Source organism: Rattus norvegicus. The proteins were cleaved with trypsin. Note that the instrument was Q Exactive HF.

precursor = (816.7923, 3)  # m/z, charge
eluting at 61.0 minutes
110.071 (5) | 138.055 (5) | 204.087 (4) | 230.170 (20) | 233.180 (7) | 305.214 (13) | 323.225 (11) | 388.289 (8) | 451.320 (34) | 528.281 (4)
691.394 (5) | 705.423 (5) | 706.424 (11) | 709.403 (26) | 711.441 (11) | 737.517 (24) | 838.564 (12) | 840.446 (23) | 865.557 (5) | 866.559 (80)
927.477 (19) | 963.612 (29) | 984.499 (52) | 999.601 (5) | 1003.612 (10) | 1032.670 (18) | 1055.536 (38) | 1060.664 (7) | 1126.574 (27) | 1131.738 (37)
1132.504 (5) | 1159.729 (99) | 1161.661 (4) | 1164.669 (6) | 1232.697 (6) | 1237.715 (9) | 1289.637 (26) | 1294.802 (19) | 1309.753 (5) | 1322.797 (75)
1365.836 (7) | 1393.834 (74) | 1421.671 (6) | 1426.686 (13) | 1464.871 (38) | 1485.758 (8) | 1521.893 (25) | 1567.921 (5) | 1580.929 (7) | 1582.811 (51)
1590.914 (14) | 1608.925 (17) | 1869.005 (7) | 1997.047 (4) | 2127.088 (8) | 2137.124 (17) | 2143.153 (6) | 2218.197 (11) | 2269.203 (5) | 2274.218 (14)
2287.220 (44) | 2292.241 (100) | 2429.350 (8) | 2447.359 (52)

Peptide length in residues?
14 residues long.

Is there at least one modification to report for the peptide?
Yes, list a TMTpro tag on the N-terminus, a TMTpro tag on K1 and a TMTpro tag on K14.

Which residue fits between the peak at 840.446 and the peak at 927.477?
Observed difference: 87.031. Matching residue: serine (S). Residue mass: 87.032.

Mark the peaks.
305.214 [whole tag], 451.320 [y1], 528.281 [internal PPVYA], 691.394 [y3-H2O], 709.403 [y3], 737.517 [b1], 838.564 [a2], 840.446 [y4], 866.559 [b2], 927.477 [y5], 963.612 [b3], 984.499 [y6], 1032.670 [a4], 1055.536 [y7], 1060.664 [b4], 1126.574 [y8], 1131.738 [a5], 1159.729 [b5], 1289.637 [y9], 1294.802 [a6], 1322.797 [b6], 1365.836 [a7], 1393.834 [b7], 1464.871 [b8], 1485.758 [y11], 1521.893 [b9], 1580.929 [a10], 1582.811 [y12], 1590.914 [b10-H2O], 1608.925 [b10], 1869.005 [b12]

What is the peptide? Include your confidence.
{"(+304.21)-K(+304.21)EPPVYAAGSMEEK(+304.21)": 0.99}

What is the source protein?
Zinc finger protein 512 (Zfp512, A0A8I6A0X6), residues 148 to 161.